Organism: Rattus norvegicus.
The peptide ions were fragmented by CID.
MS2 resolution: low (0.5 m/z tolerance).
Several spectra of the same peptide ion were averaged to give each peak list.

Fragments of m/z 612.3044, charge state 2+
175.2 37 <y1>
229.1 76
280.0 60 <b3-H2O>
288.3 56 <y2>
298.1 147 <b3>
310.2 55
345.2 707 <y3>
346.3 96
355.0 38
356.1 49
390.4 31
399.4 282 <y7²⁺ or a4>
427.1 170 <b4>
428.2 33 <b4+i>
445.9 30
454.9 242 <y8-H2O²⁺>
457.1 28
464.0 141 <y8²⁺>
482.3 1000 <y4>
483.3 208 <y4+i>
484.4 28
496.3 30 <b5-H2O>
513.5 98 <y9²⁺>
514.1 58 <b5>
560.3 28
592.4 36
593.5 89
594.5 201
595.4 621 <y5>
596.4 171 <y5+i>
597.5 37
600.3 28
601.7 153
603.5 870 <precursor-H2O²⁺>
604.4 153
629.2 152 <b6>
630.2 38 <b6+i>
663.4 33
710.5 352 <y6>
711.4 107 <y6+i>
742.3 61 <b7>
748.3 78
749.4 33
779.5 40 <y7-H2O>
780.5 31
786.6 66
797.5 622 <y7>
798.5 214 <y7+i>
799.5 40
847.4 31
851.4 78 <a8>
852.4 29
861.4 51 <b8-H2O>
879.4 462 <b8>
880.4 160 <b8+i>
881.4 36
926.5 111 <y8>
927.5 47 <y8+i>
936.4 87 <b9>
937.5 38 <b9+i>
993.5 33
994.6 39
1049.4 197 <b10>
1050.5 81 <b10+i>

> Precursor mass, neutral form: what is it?
1222.594 Da, which is the difference m/z − 1.00728 multiplied by 2.

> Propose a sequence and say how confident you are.
  Q[-17.0265]SVESDIHGLR (prob. 99%)

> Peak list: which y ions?
y1, y2, y3, y4, y5, y6, y7, y8 and y9.

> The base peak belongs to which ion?
m/z 482.3 = y4; the last 4 residues (HGLR), charge 1+.

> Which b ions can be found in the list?
b3, b4, b5, b6, b7, b8, b9 and b10.